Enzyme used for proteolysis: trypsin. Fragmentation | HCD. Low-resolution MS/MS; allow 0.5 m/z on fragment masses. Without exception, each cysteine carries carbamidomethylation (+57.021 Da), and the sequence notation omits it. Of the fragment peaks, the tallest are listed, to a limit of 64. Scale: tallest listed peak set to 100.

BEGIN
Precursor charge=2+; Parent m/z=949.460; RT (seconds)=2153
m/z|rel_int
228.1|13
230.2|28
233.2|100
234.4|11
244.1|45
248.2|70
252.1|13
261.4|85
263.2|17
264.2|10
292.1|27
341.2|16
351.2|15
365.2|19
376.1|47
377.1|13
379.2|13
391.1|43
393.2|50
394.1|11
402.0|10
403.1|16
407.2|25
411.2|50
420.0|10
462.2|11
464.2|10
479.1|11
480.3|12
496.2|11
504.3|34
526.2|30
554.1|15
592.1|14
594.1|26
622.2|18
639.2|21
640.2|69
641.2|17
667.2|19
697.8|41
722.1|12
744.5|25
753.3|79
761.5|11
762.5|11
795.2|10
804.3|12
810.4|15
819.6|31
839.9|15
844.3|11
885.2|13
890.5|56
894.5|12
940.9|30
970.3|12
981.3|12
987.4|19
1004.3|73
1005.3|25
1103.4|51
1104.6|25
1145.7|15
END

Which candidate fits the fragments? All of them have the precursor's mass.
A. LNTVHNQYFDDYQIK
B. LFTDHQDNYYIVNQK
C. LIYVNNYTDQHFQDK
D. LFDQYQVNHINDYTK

D, namely LFDQYQVNHINDYTK. Per candidate, the matched b and y ions number 4 for A, 3 for B, 1 for C and 19 for D.

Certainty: firm, 99%
Fragment matches:
- y2, 248.2
- y3, 411.2
- y4, 526.2
- y5, 640.2
- y6, 753.3
- y7, 890.5
- y8, 1004.3
- y9, 1103.4
- y11^2, 697.8
- y13^2, 819.6
- b2, 261.4
- b3, 376.1
- b4, 504.3
- b5, 667.2
- b6, 795.2
- b7, 894.5
- b9, 1145.7
- y2-H2O, 230.2
- y5-H2O, 622.2
- y8-NH3, 987.4
- a2, 233.2
- a5, 639.2
- b3 13C, 377.1
- y5 13C, 641.2
- y8 13C, 1005.3
- y9 13C, 1104.6